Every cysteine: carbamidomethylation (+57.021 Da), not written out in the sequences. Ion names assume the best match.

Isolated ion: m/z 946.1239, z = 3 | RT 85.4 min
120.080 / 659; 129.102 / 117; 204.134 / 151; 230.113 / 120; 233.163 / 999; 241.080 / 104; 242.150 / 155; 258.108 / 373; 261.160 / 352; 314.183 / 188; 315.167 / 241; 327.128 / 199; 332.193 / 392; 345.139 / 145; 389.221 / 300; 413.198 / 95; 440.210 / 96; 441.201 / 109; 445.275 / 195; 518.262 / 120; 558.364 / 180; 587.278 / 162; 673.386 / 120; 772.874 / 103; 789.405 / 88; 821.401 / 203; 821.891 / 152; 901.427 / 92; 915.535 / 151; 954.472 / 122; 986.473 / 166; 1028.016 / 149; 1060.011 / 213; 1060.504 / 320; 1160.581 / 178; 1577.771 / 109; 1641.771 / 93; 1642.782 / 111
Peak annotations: 204.134 is y2 | 332.193 is y3 | 445.275 is y4 | 558.364 is y5 | 673.386 is y6 | 915.535 is y8 | 772.874 is y13²⁺ | 1641.771 is y14 | 821.401 is y14²⁺ | 901.427 is y15²⁺ | 986.473 is y17²⁺ | 1060.011 is y18²⁺ | 261.160 is b2 | 389.221 is b3 | 518.262 is b4 | 129.102 is y1-H2O | 314.183 is y3-H2O | 315.167 is y3-NH3 | 789.405 is y14-CH4SO²⁺ | 954.472 is y17-CH4SO²⁺ | 587.278 is b5-H2O | 233.163 is a2 | 230.113 is int(QE-CO) | 242.150 is int(IQ) | 258.108 is int(QE) | 327.128 is int(QES-H2O) | 345.139 is int(QES) | 120.080 is imm. F | 1060.504 is y18²⁺ M+1 | 1642.782 is y14 M+1
Candidates:
#1 FIQESIFGLCPHM[Oxidation]TEDNKDLIQGK - 99%
Mods: oxidation on M13
Monoisotopic mass: 2835.3572 Da
Bond coverage: 14 of 23
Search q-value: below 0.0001
Neutral mass: 2835.350 Da
Order not shown by the fragments: F1-I2, S5-I6, G8-L9, H12-D16, N17-K18, G23-K24

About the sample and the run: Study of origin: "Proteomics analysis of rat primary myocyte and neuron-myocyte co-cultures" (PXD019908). The sample was sourced from Rattus norvegicus. The study asks how sympathetic neurons affect cardiomyocyte network dynamics and conduction, using neonatal rat cardiomyocyte monocultures and sympathetic stellate neuron–cardiomyocyte co-cultures. Label-free proteomics compared co-cultures with myocyte monocultures. Only the co-culture runs are in this set. Proteolysis: trypsin. Run on Q Exactive.